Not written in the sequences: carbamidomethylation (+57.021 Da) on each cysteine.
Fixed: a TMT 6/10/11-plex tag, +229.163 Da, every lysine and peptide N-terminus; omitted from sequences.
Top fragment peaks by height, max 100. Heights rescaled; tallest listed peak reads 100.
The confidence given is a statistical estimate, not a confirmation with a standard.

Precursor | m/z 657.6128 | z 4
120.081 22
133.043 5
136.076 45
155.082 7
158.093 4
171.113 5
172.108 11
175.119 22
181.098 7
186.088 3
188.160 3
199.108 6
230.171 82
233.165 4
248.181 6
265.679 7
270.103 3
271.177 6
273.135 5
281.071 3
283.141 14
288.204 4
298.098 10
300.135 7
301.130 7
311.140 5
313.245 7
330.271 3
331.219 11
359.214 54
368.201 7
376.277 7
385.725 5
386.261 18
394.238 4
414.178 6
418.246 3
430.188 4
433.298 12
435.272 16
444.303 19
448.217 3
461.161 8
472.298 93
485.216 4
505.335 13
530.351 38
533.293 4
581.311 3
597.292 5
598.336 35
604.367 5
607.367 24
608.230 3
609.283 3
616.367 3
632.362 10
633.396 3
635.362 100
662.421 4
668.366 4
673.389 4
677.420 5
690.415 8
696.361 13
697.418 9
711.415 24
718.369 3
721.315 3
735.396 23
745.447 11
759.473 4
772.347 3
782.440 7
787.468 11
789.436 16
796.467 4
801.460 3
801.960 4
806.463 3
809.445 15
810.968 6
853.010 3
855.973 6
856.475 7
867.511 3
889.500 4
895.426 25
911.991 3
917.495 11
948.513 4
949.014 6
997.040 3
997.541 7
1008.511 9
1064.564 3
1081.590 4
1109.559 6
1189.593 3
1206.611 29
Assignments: 175.12: y1 +R; 288.20: y2 +I; 435.27: y3 +F; 598.34: y4 +Y; 735.40: y5 +H; 368.20: y5 2+; 895.43: y6 +C; 448.22: y6 2+; 1008.51: y7 +I; 1109.56: y8 +T; 1206.61: y9 +P; 782.44: y10 2+ +K; 855.97: y11 2+ +F; 948.51: y13 2+ +GQ; 997.04: y14 2+ +P; 359.21: b1 +E; 472.30: b2 +L; 635.36: b3 +Y; 789.44: b5 +PG; 917.50: b6 +Q; 1064.56: b7 +F; 711.42: b8 2+ +K; 158.09: y1-NH3; 271.18: y2-NH3; 418.25: y3-NH3; 581.31: y4-NH3; 718.37: y5-NH3; 1189.59: y9-NH3; 801.46: b10-H2O 2+; 801.96: b10-NH3 2+; 331.22: a1; 444.30: a2; 607.37: a3; 889.50: a6; 155.08: internal-PG; 171.11: internal-PT-CO; 181.10: internal-PT-H2O; 186.09: internal-GQ; 199.11: internal-PT; 270.10: internal-CH-CO; 273.14: internal-HY-CO; 283.14: internal-PGQ; 298.10: internal-CH; 301.13: internal-HY; 311.14: internal-YF; 461.16: internal-CHY; 505.34: internal-FK; 608.23: internal-CHYF; 609.28: internal-PTICH; 633.40: internal-QFK; 690.42: internal-GQFK; 772.35: internal-PTICHY; 787.47: internal-PGQFK; 120.08: F immonium; 133.04: C(cam) immonium; 136.08: Y immonium; 230.17: whole tag; 856.48: y11 2+ isotope; 949.01: y13 2+ isotope; 997.54: y14 2+ isotope
Plausible peptides:
1) ELYPGQFKPTICHYFIR (prob. 99%)
Precursor mass error: +3.2 ppm
Explained intensity: 76%
Backbone bonds with an ion: 16 of 16
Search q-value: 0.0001
Neutral mass: 2626.422 Da

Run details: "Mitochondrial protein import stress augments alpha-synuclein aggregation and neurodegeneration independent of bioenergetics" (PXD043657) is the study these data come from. Sample species: Mus musculus. Sample conditions: material: spinal cord, Triton X-100 insoluble fraction; extract: 0.5% Triton X-100 insoluble fraction. The proteins had been digested by trypsin. Instrument of acquisition: Orbitrap Fusion Lumos.